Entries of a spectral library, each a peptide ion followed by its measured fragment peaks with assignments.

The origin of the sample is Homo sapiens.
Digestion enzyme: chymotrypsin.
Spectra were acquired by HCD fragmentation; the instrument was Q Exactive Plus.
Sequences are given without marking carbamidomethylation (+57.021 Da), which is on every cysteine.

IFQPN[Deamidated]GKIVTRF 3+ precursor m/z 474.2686
  120.081,100.0 Imm-F
  516.795,65.1 y9++
  572.315,42.7 y10-NH3++
  233.165,39.2 a2
  129.102,31.4
  571.819,26.9 y10-H2O++
  1032.580,25.0 y9
  522.302,22.9 y4
  635.388,22.7 y5
  820.502,21.9 y7
  188.070,21.7
  166.086,18.6 y1
  276.134,17.7 internal FQ
  935.528,17.4 y8
  165.102,17.4
  468.267,16.8 y8++
  410.755,14.8 y7++
  101.071,13.3 Imm-Q
  136.076,13.0
  159.091,11.1
  261.159,10.9 b2
  323.135,9.4
  205.097,9.3
  423.234,9.1 y3
  507.788,8.9 y9-H2O++
  132.102,8.5
  498.778,8.3
  563.309,7.7
  259.108,7.4
  110.072,7.3
  133.043,7.3
  443.261,7.1
  685.361,6.3
  446.290,6.0
  208.108,5.3
  398.203,5.2 internal PN[Deamidated]GK
  186.123,5.1 internal GK
  182.081,5.0
  636.833,5.0
  209.093,4.8
Confidence: high, 99%

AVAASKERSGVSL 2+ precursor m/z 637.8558
  143.118,100.0 a2
  171.112,93.8 b2
  552.803,77.9 y11++
  242.149,74.0 b3
  1104.598,66.5 y11
  962.524,66.2 y9
  1033.562,37.9 y10
  747.397,33.0 y7
  219.133,30.1 y2
  875.492,29.6 y8
  517.284,24.1 y10++
  481.767,17.0 y9++
  129.102,16.3
  514.795,14.2
  618.357,12.8 y6
  313.186,12.5 b4
  581.313,12.4
  886.471,12.1
  602.339,12.0 y12++
  628.852,11.9 prec-H2O++
  528.794,11.4 b11++
  285.191,9.5 a4
  487.255,9.3
  572.308,9.2 b12++
  744.398,8.6
  543.798,8.5 y11-H2O++
  1056.577,8.4 b11
  197.128,8.3
  143.081,8.3 internal AA
  132.102,8.2 y1
  216.134,7.7 internal SK
  429.741,7.2 y8-NH3++
  115.087,7.1 internal AA-CO
  815.436,6.1
  498.718,5.9
  496.259,5.9
  173.128,5.9
  443.741,5.8
  438.247,5.6 y8++
  657.365,5.4
Confidence: high, 99%

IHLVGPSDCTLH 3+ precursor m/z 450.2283
  156.077,100.0 y1
  251.150,85.3 b2
  520.324,80.0 b5
  239.040,68.8
  110.072,66.4 Imm-H
  364.234,46.8 b3
  144.048,30.8
  732.297,29.0 y6
  161.009,28.4
  530.238,25.1 y4
  269.160,23.8 y2
  166.061,23.2
  129.102,21.4
  645.268,20.8 y5
  370.209,19.9 y3
  120.081,19.7
  298.060,19.2
  216.098,18.1
  210.025,17.6
  684.442,16.8
  134.993,16.7
  407.242,16.2 internal HLVG
  185.165,15.4
  103.022,14.7
  435.235,14.6
  492.328,14.2 a5
  223.155,13.8 a2
  234.124,12.8
  132.102,12.2
  585.377,12.1
  136.076,11.8
  463.303,11.0 b4
  669.367,10.5
  178.035,9.9
  714.288,9.2 y6-H2O
  133.043,8.9 Imm-C(cam)
  394.209,7.7
  237.087,7.5
  653.302,7.5
  280.049,7.3
Confidence: high, 99%